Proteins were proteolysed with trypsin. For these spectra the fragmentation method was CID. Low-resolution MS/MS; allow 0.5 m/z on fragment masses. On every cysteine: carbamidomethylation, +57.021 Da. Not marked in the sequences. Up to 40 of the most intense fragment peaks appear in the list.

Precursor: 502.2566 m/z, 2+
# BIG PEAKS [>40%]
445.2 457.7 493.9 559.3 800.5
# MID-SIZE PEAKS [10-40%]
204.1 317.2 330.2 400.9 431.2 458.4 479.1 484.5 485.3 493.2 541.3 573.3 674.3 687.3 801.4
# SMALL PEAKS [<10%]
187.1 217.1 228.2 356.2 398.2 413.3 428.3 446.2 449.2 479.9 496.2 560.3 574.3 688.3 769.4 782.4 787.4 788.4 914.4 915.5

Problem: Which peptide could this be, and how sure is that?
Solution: SELTQQLNA
Reliability: 99%
Could also be: n/a

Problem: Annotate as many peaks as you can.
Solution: 445.2 y4, 559.3 b5, 800.5 b7, 687.3 b6, 493.2 precursor-H2O²⁺, 431.2 b4, 317.2 y3, 573.3 y5, 204.1 y2, 674.3 y6, 330.2 b3, 541.3 b5-H2O, 801.4 b7 13C, 428.3 y4-NH3, 560.3 b5 13C, 446.2 y4 13C, 217.1 b2, 787.4 y7, 688.3 b6 13C, 914.4 b8, 413.3 b4-H2O, 782.4 b7-H2O, 187.1 y2-NH3, 769.4 y7-H2O, 574.3 y5 13C

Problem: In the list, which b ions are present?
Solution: b2, b3, b4, b5, b6, b7 and b8.

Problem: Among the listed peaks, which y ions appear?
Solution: y2, y3, y4, y5, y6 and y7.

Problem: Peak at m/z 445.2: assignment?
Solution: Identity of m/z 445.2: y4 - the last 4 residues (QLNA), charge 1+.